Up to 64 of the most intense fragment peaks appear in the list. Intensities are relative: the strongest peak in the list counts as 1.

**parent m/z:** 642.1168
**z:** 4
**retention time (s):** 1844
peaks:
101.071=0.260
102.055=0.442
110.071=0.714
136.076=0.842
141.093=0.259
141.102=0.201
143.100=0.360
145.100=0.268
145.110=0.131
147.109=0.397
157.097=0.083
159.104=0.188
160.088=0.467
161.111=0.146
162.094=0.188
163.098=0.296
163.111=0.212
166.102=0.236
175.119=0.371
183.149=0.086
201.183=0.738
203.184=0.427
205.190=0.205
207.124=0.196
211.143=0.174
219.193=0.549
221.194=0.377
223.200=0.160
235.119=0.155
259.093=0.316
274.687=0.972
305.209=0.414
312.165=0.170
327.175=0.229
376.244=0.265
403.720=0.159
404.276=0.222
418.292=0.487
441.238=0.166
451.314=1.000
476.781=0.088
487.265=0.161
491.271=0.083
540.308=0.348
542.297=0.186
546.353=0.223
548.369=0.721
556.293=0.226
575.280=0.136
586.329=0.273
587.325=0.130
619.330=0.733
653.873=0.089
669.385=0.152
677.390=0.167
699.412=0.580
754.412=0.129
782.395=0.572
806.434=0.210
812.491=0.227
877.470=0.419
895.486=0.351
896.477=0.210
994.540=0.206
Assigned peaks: 102.055 is Imm-E, 136.076 is Imm-Y, 274.687 is y2++, 305.209 is intact tag, 376.244 is b1, 451.314 is y1, 548.369 is y2, 619.330 is b4, 782.395 is b5, 877.470 is b6-H2O, 895.486 is b6, 994.540 is b7
Peptide: [+304.2054]-AGADYLVIGRPITGAEEPK[+304.2054]
Estimated confidence: 90%
Alternatives: -
Mods: an iTRAQ 8-plex tag on the N-terminus and an iTRAQ 8-plex tag on K19
Theoretical neutral mass: 2564.4424 Da
Taxon: Microcystis aeruginosa
Observed mass: 2564.438 Da
Order not fixed by the main ion series: G2-D4, I8-E17

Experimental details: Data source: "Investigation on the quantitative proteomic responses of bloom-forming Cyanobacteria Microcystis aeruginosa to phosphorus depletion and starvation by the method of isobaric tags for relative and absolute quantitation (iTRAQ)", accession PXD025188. The sample was prepared from Microcystis aeruginosa. The study asks how phosphorus limitation changes the proteome of the bloom-forming cyanobacterium Microcystis aeruginosa FACHB-905 and its microcystin production. Cultures were grown for 7 days at 5.4, 0.054 or 0 mg/L phosphorus, and biological replicates were combined in one 8-plex iTRAQ experiment. The runs are the 15 SCX fractions of that single labelled mixture. Sample details: strain: FACHB-905; material: cells; medium: BG-11 with varied phosphorus; time: 7 days; mixed conditions: phosphorus 5.4 mg/L (2 replicates), 0.054 mg/L (3 replicates), 0 mg/L (3 replicates); fraction: SCX fraction 10. The proteins underwent trypsin digestion. Instrument: Q Exactive HF (fragmentation by HCD).